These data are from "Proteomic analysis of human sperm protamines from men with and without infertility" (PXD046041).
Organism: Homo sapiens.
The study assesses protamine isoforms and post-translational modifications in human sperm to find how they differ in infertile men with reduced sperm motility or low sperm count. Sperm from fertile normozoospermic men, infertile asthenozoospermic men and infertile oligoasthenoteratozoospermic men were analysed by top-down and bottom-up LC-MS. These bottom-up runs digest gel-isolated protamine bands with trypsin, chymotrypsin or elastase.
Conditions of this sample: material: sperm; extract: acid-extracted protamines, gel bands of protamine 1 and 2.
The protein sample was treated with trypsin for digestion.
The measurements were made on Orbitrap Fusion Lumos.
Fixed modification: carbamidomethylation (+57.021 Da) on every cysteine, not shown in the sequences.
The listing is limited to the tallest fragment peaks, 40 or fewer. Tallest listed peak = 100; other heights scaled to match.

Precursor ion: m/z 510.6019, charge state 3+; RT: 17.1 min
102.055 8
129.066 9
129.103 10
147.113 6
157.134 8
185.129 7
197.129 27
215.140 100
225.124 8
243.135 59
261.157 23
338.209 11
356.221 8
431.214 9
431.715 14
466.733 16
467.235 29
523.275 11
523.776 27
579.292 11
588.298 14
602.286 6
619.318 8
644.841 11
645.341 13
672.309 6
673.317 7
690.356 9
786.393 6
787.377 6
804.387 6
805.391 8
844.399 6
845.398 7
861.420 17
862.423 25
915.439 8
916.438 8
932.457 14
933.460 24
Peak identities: 147.11 is y1, 261.16 is y2, 619.32 is y5, 690.36 is y6, 861.42 is y8, 431.21 is y8^2, 932.46 is y9, 466.73 is y9^2, 523.28 is y10^2, 243.14 is b2, 356.22 is b3, 129.10 is y1-H2O, 602.29 is y5-NH3, 786.39 is y7-H2O, 787.38 is y7-NH3, 844.40 is y8-NH3, 915.44 is y9-NH3, 225.12 is b2-H2O, 338.21 is b3-H2O, 102.06 is a1, 215.14 is a2, 129.07 is int. AG, 157.13 is int. LA-CO, 185.13 is int. LA, 916.44 is y9-NH3 iso1
Best candidate: EILELAGNASRDNK, confident, 99%
PTMs: none
Formula: C63H108N20O24
Calculated monoisotopic mass: 1528.7845 Da
Matched intensity: 62%
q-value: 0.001
From protein: Histone H2A type 1-A (H2AC1, Q96QV6)
Protein positions: 62-75
Organism: Homo sapiens
Residues the ladder does not order: E1-I2, G7-N8, S10-D12